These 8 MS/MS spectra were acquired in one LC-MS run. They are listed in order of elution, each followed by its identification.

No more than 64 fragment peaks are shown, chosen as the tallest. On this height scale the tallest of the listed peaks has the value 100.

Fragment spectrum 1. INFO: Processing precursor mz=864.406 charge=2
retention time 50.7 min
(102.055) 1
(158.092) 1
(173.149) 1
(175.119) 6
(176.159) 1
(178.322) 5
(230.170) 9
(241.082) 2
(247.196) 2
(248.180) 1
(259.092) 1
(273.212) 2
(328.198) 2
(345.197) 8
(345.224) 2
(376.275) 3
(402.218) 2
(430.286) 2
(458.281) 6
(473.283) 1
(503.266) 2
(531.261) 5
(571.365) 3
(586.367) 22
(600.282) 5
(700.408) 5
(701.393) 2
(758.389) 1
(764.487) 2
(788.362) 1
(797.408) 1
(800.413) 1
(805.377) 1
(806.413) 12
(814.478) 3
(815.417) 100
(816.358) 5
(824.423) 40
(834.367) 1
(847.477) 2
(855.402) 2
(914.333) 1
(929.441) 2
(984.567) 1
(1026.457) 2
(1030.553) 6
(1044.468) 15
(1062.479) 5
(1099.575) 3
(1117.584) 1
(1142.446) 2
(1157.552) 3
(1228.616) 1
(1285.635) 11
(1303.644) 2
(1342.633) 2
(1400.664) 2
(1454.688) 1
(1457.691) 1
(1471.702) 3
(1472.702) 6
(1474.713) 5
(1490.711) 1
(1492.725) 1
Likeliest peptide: [+229.1629]-N[+0.9840]GES[+79.9663]SELDLQGIR
Match confidence: probable
Peak labels: {"102.055": "E immonium", "158.092": "y1-NH3", "175.119": "y1", "230.170": "cleaved tag", "328.198": "y3-NH3", "345.197": "b1", "345.224": "y3", "402.218": "b2", "473.283": "y4", "503.266": "a3", "531.261": "b3", "586.367": "y5", "600.282": "b4-H3PO4", "701.393": "y6", "814.478": "y7", "815.417": "precursor-H3PO4 2+", "816.358": "b6-H3PO4", "855.402": "precursor-H2O 2+", "914.333": "b6", "929.441": "b7-H3PO4", "1030.553": "y9", "1044.468": "b8-H3PO4", "1099.575": "y10-H3PO4", "1142.446": "b8", "1157.552": "b9-H3PO4", "1228.616": "y11-H3PO4", "1342.633": "b11-H3PO4"}

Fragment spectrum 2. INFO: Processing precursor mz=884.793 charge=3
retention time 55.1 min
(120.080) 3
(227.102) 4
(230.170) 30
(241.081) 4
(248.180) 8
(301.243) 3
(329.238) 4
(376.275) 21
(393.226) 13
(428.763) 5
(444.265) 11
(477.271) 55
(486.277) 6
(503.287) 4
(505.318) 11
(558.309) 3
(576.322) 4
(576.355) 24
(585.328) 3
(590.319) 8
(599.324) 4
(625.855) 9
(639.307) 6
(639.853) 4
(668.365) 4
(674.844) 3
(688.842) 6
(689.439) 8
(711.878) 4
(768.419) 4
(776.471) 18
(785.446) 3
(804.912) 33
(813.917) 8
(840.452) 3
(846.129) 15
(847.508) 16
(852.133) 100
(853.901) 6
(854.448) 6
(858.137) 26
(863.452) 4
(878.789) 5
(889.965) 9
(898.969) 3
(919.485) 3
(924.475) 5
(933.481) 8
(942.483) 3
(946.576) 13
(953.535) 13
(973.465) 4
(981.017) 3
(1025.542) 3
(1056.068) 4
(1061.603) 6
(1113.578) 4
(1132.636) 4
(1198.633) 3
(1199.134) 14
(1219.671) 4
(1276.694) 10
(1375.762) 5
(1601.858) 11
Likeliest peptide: [+229.1629]-VDNARVS[+79.9663]PEVGSADVASIAQK[+229.1629] isolated at M+1
Match confidence: probable
Peak labels: {"230.170": "cleaved tag", "301.243": "a1", "329.238": "b1", "376.275": "y1", "393.226": "b5 2+", "444.265": "b2", "477.271": "b7-H3PO4 2+", "558.309": "b3", "590.319": "b9-H3PO4 2+", "639.307": "b9 2+", "639.853": "b10-H3PO4 2+", "668.365": "b11-H3PO4 2+", "688.842": "b10 2+", "711.878": "b12-H3PO4 2+", "768.419": "b5-NH3", "785.446": "b5", "804.912": "b14-H3PO4 2+", "853.901": "b14 2+", "854.448": "b15-H3PO4 2+", "878.789": "precursor-NH3 3+", "889.965": "b16-H3PO4 2+", "933.481": "b17-H3PO4 2+", "953.535": "b7-H3PO4", "973.465": "b17-H2O 2+", "1025.542": "b19-H3PO4 2+"}

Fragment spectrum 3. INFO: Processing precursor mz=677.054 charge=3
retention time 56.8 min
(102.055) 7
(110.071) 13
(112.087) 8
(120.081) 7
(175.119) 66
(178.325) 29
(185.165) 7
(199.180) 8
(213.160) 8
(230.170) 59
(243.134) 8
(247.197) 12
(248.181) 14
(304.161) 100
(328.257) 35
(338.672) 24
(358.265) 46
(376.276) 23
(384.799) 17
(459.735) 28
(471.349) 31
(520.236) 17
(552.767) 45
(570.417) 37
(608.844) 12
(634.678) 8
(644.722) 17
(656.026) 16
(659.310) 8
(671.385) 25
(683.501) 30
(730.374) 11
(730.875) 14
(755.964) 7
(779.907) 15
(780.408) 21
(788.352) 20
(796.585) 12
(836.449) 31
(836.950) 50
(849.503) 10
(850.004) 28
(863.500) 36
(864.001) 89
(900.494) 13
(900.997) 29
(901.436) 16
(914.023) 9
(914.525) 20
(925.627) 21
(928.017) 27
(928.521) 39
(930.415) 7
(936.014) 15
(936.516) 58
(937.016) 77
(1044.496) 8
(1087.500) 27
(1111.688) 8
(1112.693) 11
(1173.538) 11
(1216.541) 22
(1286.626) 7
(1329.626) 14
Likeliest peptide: [+229.1629]-KLVILEGELERSEER
Match confidence: secure
Peak labels: {"102.055": "E immonium", "112.087": "R-NH3 immonium", "175.119": "y1", "185.165": "internal LV-CO", "213.160": "internal LV", "230.170": "cleaved tag", "243.134": "internal LE", "304.161": "y2", "338.672": "y5 2+", "358.265": "b1", "459.735": "y7 2+", "471.349": "b2", "520.236": "y4", "552.767": "y9 2+", "570.417": "b3", "659.310": "y5-NH3", "671.385": "precursor-NH3 3+", "683.501": "b4", "730.374": "y12 2+", "730.875": "y12 2+ isotope", "779.907": "y13 2+", "780.408": "y13 2+ isotope", "788.352": "y6-NH3", "796.585": "b5", "836.449": "y14 2+", "836.950": "y14 2+ isotope", "863.500": "b13 2+", "901.436": "y7-NH3", "925.627": "b6", "928.017": "b14 2+", "928.521": "b14 2+ isotope", "1087.500": "y9-NH3", "1111.688": "b8", "1112.693": "b8 isotope", "1216.541": "y10-NH3", "1329.626": "y11-NH3"}

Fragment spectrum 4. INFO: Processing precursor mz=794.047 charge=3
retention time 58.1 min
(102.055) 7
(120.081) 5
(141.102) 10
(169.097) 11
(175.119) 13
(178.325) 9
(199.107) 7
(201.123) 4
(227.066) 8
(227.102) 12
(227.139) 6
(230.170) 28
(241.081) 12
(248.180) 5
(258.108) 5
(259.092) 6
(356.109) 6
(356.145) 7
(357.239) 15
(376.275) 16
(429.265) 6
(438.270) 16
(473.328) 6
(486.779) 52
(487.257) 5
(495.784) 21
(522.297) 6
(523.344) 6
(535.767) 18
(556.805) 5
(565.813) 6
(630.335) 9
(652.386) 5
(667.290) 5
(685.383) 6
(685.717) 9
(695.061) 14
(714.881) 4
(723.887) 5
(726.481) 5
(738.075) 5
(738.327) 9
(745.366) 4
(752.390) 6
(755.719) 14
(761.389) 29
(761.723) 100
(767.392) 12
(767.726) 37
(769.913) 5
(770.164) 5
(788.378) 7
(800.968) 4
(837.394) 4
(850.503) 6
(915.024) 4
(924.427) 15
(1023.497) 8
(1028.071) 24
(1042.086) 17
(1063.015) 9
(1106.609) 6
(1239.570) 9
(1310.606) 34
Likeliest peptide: [+229.1629]-K[+229.1629]GSS[+79.9663]GN[+0.9840]ASEVSVAC[+45.9877]LTER
Match confidence: probable
Peak labels: {"102.055": "E immonium", "175.119": "y1", "230.170": "cleaved tag", "357.239": "b3-H2O 2+", "429.265": "b5-H3PO4 2+", "486.779": "b6-H3PO4 2+", "522.297": "b7-H3PO4 2+", "535.767": "b6 2+", "565.813": "b8-H3PO4 2+", "630.335": "b9-H3PO4 2+", "667.290": "y5", "738.327": "y6", "761.389": "precursor-H3PO4 3+", "788.378": "precursor-NH3 3+", "837.394": "y7", "924.427": "y8", "1023.497": "y9", "1239.570": "y11", "1310.606": "y12"}

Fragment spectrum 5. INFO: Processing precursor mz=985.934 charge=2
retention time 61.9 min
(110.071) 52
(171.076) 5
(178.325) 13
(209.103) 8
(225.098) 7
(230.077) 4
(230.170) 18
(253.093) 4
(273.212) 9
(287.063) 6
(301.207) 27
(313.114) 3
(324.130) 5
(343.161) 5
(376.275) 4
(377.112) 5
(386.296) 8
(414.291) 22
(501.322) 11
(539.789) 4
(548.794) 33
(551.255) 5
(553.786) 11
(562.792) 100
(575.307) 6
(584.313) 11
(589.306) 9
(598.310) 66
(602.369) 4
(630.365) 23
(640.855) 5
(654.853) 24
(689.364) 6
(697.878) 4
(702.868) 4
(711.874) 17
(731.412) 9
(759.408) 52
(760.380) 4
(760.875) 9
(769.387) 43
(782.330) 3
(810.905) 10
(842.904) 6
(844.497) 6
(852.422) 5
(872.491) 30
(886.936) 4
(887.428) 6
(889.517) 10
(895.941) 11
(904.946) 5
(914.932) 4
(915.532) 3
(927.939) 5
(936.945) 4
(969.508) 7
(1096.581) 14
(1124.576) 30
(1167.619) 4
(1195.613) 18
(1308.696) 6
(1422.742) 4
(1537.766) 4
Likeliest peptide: [+229.1629]-AISEELDHALNDM[+15.9949]T[+79.9663]S
Match confidence: probable
Lower-ranked matches: [+229.1629]-AISEELDHALNDM[+15.9949]TS[+79.9663] [outside chance]
Positional isomers that this scan does not fully resolve.
Peak labels, taking the likeliest candidate: {"110.071": "H immonium", "209.103": "internal HA", "225.098": "internal DH-CO", "230.077": "internal ND", "230.170": "cleaved tag", "253.093": "internal DH", "273.212": "a1", "287.063": "y2", "301.207": "b1", "324.130": "internal DHA", "343.161": "internal LND", "377.112": "internal NDM[+15.9949]", "386.296": "a2", "414.291": "b2", "501.322": "b3", "553.786": "b8-H2O 2+", "562.792": "b8 2+", "589.306": "b9-H2O 2+", "598.310": "b9 2+", "602.369": "a4", "630.365": "b4", "654.853": "b10 2+", "702.868": "b11-H2O 2+", "711.874": "b11 2+", "731.412": "a5", "759.408": "b5", "760.380": "b12-H2O 2+", "760.875": "b12-NH3 2+", "769.387": "b12 2+", "842.904": "b13 2+", "844.497": "a6", "872.491": "b6", "936.945": "precursor-H3PO4 2+", "969.508": "b7-H2O", "1096.581": "a8", "1124.576": "b8", "1167.619": "a9", "1195.613": "b9", "1308.696": "b10", "1422.742": "b11", "1537.766": "b12"}

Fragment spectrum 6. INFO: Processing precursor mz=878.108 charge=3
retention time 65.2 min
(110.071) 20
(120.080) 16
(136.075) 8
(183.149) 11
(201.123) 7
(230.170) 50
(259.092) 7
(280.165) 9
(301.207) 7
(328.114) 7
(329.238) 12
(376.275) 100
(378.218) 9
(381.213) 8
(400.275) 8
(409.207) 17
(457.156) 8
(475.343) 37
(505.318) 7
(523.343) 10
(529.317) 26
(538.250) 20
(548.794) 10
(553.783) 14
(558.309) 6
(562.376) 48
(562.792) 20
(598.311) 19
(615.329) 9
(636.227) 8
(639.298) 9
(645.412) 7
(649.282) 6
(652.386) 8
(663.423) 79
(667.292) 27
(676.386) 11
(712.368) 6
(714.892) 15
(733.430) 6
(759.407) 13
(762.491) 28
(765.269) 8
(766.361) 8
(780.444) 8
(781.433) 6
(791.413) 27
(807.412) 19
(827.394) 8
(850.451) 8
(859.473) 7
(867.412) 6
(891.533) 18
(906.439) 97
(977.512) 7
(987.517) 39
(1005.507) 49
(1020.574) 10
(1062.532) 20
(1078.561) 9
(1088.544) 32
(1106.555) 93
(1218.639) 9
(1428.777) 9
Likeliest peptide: [+229.1629]-VAEFN[+0.9840]NVT[+79.9663]PLSEEEVTSVK[+229.1629] isolated at M+1
Match confidence: probable
Peak labels: {"120.080": "F immonium", "230.170": "cleaved tag", "329.238": "b1", "376.275": "y1", "400.275": "b2", "475.343": "y2", "529.317": "b3", "562.376": "y3", "645.412": "y4-H2O", "663.423": "y4", "676.386": "b4", "714.892": "y11-H2O 2+", "762.491": "y5", "791.413": "b5", "891.533": "y6", "1020.574": "y7", "1218.639": "y9-H2O", "1428.777": "y11-H2O"}

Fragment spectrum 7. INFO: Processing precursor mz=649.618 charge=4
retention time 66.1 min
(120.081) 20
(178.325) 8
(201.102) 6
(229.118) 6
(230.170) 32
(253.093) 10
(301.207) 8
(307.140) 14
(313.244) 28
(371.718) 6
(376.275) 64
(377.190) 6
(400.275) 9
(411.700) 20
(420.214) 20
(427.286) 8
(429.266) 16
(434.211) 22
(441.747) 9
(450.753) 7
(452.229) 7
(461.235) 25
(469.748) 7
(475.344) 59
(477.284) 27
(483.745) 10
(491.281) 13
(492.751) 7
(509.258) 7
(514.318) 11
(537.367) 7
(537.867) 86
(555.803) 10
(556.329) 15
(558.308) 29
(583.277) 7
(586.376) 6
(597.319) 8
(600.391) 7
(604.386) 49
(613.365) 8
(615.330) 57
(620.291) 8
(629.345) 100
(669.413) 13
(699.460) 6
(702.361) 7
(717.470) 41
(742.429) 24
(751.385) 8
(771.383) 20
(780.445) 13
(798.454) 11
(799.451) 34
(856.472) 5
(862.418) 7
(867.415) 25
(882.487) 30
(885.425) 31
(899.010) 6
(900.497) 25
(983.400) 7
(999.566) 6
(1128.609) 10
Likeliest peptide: [+229.1629]-AVNDLGTVEIEC[+47.9847]K[+229.1629]LEVK[+229.1629]
Match confidence: probable
Peak labels: {"229.118": "internal DL", "230.170": "cleaved tag", "301.207": "b1", "376.275": "y1", "400.275": "b2", "475.344": "y2", "509.258": "internal C[+47.9847]K[+229.1629]", "514.318": "b3", "537.867": "y5 2+", "586.376": "y3-H2O", "600.391": "internal K[+229.1629]LE", "604.386": "y3", "613.365": "y6 2+", "629.345": "b4", "699.460": "y4-H2O", "717.470": "y4", "742.429": "b5", "751.385": "internal IEC[+47.9847]K[+229.1629]", "799.451": "b6", "882.487": "b7-H2O", "899.010": "y11 2+", "900.497": "b7", "999.566": "b8", "1128.609": "b9"}

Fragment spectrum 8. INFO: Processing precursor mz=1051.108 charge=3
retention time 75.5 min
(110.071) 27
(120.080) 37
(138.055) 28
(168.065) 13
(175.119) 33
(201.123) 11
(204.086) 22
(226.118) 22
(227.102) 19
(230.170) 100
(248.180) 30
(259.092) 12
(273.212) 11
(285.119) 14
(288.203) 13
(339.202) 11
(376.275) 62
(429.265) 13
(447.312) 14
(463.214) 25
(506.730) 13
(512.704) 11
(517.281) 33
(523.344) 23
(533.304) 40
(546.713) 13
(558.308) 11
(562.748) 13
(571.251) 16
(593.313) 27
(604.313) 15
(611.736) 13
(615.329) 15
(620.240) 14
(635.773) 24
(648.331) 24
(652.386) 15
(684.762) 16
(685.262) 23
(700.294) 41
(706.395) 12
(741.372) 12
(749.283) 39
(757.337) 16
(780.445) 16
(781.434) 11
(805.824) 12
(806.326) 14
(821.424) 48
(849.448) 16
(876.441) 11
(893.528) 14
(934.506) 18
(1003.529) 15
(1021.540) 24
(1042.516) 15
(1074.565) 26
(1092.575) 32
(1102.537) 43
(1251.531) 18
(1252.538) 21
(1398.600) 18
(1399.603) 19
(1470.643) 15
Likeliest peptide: [+229.1629]-ATDSHS[+79.9663]DSEEELAAFC[+45.9877]PQ[+0.9840]LDDSTVAR isolated at M+1
Match confidence: probable
Peak labels: {"110.071": "H immonium", "120.080": "F immonium", "175.119": "y1", "230.170": "cleaved tag", "273.212": "a1", "463.214": "b7-H3PO4 2+", "506.730": "b8-H3PO4 2+", "517.281": "b3", "533.304": "y5", "546.713": "b8-H2O 2+", "571.251": "b9-H3PO4 2+", "604.313": "b4", "620.240": "b9 2+", "635.773": "b10-H3PO4 2+", "648.331": "y6", "684.762": "b10 2+", "685.262": "b10 2+ isotope", "700.294": "b11-H3PO4 2+", "741.372": "b5", "749.283": "b11 2+", "805.824": "b12 2+", "806.326": "b12 2+ isotope", "876.441": "y8", "1102.537": "y10", "1251.531": "y11", "1252.538": "y11 isotope", "1398.600": "y12", "1399.603": "y12 isotope"}

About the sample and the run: Species: Mus musculus. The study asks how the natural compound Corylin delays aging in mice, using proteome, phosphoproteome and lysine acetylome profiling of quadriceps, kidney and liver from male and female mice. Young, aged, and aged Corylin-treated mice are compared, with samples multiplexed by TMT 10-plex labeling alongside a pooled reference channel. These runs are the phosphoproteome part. Conditions of this sample: strain: C57BL/6J; material: quadriceps muscle; extract: TiO2 phosphopeptide enrichment (acetyl-lysine flow-through); sex: female; mixed groups: young, aged, aged + Corylin, pooled reference. The digestion used trypsin. The measurements were made on Orbitrap Fusion Lumos.